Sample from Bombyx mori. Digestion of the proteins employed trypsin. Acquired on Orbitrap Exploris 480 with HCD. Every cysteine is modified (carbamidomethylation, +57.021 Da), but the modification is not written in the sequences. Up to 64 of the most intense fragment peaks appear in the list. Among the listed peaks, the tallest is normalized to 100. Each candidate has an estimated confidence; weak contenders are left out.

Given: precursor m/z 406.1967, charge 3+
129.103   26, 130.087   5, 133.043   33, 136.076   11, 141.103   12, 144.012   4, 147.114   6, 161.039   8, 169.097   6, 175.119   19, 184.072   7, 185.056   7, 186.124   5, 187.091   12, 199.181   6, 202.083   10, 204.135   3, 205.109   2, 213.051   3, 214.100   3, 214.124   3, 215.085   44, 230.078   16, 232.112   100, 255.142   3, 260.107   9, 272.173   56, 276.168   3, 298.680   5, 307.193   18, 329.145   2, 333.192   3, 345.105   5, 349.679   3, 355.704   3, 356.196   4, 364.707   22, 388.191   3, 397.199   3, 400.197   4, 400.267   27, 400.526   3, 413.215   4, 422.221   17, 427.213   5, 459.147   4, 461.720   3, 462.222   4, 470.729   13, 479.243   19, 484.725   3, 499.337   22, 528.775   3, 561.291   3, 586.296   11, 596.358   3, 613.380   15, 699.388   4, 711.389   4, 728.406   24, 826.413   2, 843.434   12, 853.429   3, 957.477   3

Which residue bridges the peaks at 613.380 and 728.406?
Between the peaks lies a gap of 115.026, matching asparagine (N) with deamidation, for which the residue mass is 115.027.

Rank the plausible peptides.
- CVNDN(+0.98)NVKPR (99%)

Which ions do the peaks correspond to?
* 133.043 = a1
* 175.119 = y1
* 202.083 = internal ND-28
* 230.078 = internal ND
* 232.112 = a2
* 260.107 = b2
* 272.173 = y2
* 298.680 = y5-17^2
* 307.193 = y5^2
* 329.145 = internal VND
* 345.105 = internal NDN(+0.98)
* 356.196 = y6-17^2
* 364.707 = y6^2
* 400.197 = precursor-18^3
* 400.267 = y3
* 400.526 = precursor-17^3
* 413.215 = y7-18^2
* 422.221 = y7^2
* 459.147 = internal NDN(+0.98)N
* 470.729 = y8-17^2
* 479.243 = y8^2
* 499.337 = y4
* 528.775 = y9^2
* 596.358 = y5-17
* 613.380 = y5
* 728.406 = y6
* 826.413 = y7-17
* 843.434 = y7
* 957.477 = y8

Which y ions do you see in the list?
y1, y2, y3, y4, y5, y6, y7, y8 and y9.

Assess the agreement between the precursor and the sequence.
Taking 406.1961 as the calculated m/z, the error equals +1.4 ppm.

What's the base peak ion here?
Identity of m/z 232.112: a2 - the first 2 residues (CV), charge 1+, minus CO.

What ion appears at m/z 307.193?
The annotation at m/z 307.193 is y5^2, which stands for the last 5 residues (NVKPR), charge 2+.